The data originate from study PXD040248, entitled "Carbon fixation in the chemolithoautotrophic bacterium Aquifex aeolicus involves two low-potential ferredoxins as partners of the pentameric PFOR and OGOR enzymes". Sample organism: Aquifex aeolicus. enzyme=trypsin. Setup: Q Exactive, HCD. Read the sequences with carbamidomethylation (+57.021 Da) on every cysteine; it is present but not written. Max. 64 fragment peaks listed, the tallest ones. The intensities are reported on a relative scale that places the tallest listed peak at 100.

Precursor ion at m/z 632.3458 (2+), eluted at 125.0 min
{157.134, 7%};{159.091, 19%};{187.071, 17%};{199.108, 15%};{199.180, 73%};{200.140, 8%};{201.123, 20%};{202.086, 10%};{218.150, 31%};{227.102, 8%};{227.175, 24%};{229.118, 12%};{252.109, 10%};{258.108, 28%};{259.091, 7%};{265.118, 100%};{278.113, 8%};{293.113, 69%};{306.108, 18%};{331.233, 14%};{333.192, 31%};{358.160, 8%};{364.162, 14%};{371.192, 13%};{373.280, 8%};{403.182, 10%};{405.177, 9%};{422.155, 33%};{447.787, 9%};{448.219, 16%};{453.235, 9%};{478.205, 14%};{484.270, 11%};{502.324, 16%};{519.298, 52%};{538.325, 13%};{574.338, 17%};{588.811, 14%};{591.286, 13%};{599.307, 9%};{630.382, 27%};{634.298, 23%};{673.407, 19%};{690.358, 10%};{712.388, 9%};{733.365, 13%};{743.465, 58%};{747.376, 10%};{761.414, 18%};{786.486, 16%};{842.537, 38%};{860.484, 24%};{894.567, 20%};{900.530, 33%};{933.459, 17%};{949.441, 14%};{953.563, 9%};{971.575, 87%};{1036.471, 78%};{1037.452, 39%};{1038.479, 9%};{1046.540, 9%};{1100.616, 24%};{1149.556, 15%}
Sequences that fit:
- YEEVLQELIK | very strong
Mods: none; Share of listed intensity explained: 34%; Backbone bonds with an ion: 7 of 9; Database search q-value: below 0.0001; Protein's organism: Aquifex aeolicus; Observed mass: 1262.677 Da
Peak identities:
{157.134, 7%} unassigned;{159.091, 19%} unassigned;{187.071, 17%} unassigned;{199.108, 15%} unassigned;{199.180, 73%} unassigned;{200.140, 8%} unassigned;{201.123, 20%} unassigned;{202.086, 10%} unassigned;{218.150, 31%} unassigned;{227.102, 8%} unassigned;{227.175, 24%} unassigned;{229.118, 12%} unassigned;{252.109, 10%} unassigned;{258.108, 28%} unassigned;{259.091, 7%} unassigned;{265.118, 100%} a2;{278.113, 8%} unassigned;{293.113, 69%} b2;{306.108, 18%} unassigned;{331.233, 14%} unassigned;{333.192, 31%} unassigned;{358.160, 8%} EEV internal;{364.162, 14%} unassigned;{371.192, 13%} LQE internal;{373.280, 8%} y3;{403.182, 10%} unassigned;{405.177, 9%} unassigned;{422.155, 33%} b3;{447.787, 9%} unassigned;{448.219, 16%} unassigned;{453.235, 9%} unassigned;{478.205, 14%} unassigned;{484.270, 11%} unassigned;{502.324, 16%} y4;{519.298, 52%} unassigned;{538.325, 13%} unassigned;{574.338, 17%} unassigned;{588.811, 14%} unassigned;{591.286, 13%} unassigned;{599.307, 9%} unassigned;{630.382, 27%} y5;{634.298, 23%} unassigned;{673.407, 19%} unassigned;{690.358, 10%} unassigned;{712.388, 9%} unassigned;{733.365, 13%} unassigned;{743.465, 58%} y6;{747.376, 10%} unassigned;{761.414, 18%} unassigned;{786.486, 16%} unassigned;{842.537, 38%} y7;{860.484, 24%} unassigned;{894.567, 20%} unassigned;{900.530, 33%} unassigned;{933.459, 17%} unassigned;{949.441, 14%} unassigned;{953.563, 9%} y8-H2O;{971.575, 87%} y8;{1036.471, 78%} unassigned;{1037.452, 39%} unassigned;{1038.479, 9%} unassigned;{1046.540, 9%} unassigned;{1100.616, 24%} y9;{1149.556, 15%} unassigned
Likely also present: ILSSEVWDWK (2+), giving b2 227.175; y2 333.192; y3 448.219; y4 634.298; y5 733.365; y7 949.441; y8 1036.471; y9 1149.556